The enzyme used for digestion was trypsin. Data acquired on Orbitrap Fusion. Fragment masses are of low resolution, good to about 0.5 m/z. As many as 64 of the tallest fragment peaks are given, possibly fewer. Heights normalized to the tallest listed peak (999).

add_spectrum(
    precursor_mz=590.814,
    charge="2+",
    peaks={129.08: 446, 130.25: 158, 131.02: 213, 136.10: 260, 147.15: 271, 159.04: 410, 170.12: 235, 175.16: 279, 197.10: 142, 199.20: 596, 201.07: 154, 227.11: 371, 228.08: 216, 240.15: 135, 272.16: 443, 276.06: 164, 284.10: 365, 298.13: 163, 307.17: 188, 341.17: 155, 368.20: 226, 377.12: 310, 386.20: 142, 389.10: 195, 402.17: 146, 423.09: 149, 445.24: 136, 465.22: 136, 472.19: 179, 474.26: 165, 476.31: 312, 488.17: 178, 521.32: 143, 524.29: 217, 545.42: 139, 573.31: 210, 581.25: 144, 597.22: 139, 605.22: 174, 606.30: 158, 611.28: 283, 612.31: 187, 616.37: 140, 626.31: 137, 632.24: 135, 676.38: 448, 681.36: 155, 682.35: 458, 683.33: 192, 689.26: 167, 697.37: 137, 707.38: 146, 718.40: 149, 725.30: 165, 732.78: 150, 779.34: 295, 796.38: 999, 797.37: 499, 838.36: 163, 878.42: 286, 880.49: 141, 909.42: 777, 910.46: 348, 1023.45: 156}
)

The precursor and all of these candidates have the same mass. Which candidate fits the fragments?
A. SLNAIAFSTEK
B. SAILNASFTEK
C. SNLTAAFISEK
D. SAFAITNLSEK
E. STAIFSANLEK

It is B, SAILNASFTEK. Compare the matched b and y ions: 8 for A, 11 for B, 3 for C, 5 for D and 3 for E.

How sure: 0.99
Assignments: 129.08 -> y1-H2O | 131.02 -> a2 | 147.15 -> y1 | 159.04 -> b2 | 272.16 -> b3 | 276.06 -> y2 | 377.12 -> y3 | 524.29 -> y4 | 611.28 -> y5 | 682.35 -> y6 | 683.33 -> y6 13C | 779.34 -> y7-NH3 | 796.38 -> y7 | 797.37 -> y7 13C | 909.42 -> y8 | 910.46 -> y8 13C